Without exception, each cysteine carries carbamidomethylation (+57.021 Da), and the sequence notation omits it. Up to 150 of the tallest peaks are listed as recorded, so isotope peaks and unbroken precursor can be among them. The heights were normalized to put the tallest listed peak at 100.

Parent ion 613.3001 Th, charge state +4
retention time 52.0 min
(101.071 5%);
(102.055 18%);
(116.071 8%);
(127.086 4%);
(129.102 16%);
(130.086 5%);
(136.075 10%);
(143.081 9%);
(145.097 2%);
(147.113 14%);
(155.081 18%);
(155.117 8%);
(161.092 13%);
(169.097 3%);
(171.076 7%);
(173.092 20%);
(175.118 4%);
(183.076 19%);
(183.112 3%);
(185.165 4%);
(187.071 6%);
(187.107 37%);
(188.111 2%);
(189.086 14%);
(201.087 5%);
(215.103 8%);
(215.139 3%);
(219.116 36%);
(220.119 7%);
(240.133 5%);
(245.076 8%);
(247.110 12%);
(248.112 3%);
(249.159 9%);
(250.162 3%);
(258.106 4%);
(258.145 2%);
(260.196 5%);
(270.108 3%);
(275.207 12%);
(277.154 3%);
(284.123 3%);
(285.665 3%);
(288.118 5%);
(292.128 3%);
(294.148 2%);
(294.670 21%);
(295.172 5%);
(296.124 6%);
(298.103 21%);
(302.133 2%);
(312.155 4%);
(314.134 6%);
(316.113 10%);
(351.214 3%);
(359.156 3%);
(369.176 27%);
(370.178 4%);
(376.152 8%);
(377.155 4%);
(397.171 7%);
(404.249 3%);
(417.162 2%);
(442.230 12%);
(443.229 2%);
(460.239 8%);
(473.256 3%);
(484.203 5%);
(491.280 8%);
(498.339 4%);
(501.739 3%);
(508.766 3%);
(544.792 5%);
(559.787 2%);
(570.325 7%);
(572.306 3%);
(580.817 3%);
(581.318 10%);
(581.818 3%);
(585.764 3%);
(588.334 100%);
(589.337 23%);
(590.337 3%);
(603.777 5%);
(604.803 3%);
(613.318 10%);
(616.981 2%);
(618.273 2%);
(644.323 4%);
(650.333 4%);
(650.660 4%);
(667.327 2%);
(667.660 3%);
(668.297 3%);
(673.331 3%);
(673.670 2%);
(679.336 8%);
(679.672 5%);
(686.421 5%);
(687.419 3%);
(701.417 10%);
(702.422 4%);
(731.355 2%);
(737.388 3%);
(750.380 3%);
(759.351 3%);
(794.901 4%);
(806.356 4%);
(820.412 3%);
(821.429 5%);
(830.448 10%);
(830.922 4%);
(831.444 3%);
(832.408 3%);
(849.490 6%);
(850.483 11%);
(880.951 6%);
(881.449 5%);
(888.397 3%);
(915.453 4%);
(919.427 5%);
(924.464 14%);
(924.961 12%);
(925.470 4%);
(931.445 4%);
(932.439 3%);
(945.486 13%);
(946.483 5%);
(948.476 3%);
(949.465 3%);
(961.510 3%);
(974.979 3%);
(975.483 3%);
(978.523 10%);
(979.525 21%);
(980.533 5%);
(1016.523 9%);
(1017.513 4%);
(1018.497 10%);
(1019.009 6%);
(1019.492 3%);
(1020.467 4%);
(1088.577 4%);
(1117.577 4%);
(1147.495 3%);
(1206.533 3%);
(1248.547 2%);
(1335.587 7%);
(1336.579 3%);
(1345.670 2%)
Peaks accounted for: y1 = 147.113; y2 = 275.207; y3 = 404.249; y4 = 491.280; y5 = 588.334; y5++ = 294.670; y6 = 701.417; y6++ = 351.214; y8 = 945.486; y9 = 1016.523; y9++ = 508.766; y10 = 1117.577; y12 = 1345.670; y13++ = 737.388; y14++ = 794.901; y16++ = 880.951; y17++ = 924.464; y18++ = 974.979; y18+++ = 650.333; y19++ = 1018.497; y19+++ = 679.336; b2 = 201.087; b3 = 316.113; y1-H2O = 129.102; y1-NH3 = 130.086; y5-H2O = 570.325; y5-H2O++ = 285.665; y17-H2O++ = 915.453; b2-H2O = 183.076; b3-H2O = 298.103; b4-H2O = 397.171; b5-H2O = 484.203; a1 = 102.055; a2 = 173.092; a3 = 288.118; int ST-CO = 161.092; int VS-H2O = 169.097; int ST-H2O = 171.076; int AD = 187.071; int VS = 187.107; int ST = 189.086; int DV = 215.103; int LT = 215.139; int EK-H2O = 240.133; int DE = 245.076; int EK = 258.145; int DVS-H2O = 284.123; int PSE-H2O = 296.124; int DVS = 302.133; int PSE = 314.134; int DKD = 359.156; int TADE = 417.162; int PSEK = 442.230; int VS isotope = 188.111; y5++ isotope = 295.172; y5 isotope = 589.337; y5 2nd isotope = 590.337; y19+++ isotope = 679.672; y6 isotope = 702.422; y16++ isotope = 881.449; y17++ isotope = 924.961; y17++ 2nd isotope = 925.470; y8 isotope = 946.483; y18++ isotope = 975.483
Match: EADVSTSTADKDLTADEIPSEKK
ID confidence: 0.99
Modified residues: none
Error: +0.2 ppm
Explained intensity: 57%
Bonds covered: 18 of 22
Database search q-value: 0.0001
From protein: Uncharacterized protein (MARPO_0081s0068, A0A2R6WKH0)
Precursor neutral mass: 2449.171 Da
Order taken from the database: E1-A2, T8-A9, D12-L13, D16-E17

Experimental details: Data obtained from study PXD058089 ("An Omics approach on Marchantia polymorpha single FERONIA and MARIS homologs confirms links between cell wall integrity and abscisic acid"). The sample is from Marchantia polymorpha. Experimental condition: run type: fraction series; material: thallus with rhizoids; pooled conditions: Tak-1, Tak-2, Mpfer-1, Mpmri-1; extract: strong cation exchange fractionation; fraction: SCX fraction 5. Protease for the digest: trypsin. Instrument: Q Exactive Plus; fragmentation: HCD.